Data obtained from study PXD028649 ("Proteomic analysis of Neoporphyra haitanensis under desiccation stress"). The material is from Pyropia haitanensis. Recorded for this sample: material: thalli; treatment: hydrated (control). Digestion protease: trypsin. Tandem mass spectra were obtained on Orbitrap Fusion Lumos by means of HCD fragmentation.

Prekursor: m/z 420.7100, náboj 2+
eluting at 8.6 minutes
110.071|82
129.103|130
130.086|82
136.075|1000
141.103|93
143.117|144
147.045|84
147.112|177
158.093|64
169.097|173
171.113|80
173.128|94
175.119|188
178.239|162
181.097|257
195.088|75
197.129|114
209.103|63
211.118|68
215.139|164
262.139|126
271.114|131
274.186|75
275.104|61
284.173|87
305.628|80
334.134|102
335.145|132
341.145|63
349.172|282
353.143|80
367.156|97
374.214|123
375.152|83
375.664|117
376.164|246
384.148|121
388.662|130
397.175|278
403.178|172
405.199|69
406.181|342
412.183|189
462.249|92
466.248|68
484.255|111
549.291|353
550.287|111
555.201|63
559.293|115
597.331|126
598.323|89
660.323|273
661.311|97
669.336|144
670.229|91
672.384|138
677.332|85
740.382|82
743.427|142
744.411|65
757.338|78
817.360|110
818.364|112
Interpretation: YQSLSDK, 98%
Mods: none | Error: +3.5 ppm | Intensity explained: 30% | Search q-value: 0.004 | Observed mass: 839.405 Da | Stretches of unproven order: Y1-Q2
Peaks accounted for: 129.10 y1-H2O, 130.09 y1-NH3, 136.08 imm(Y), 147.11 y1, 262.14 y2, 275.10 b2-NH3, 349.17 y3, 403.18 int SLSD, 462.25 y4, 549.29 y5, 660.32 y6-NH3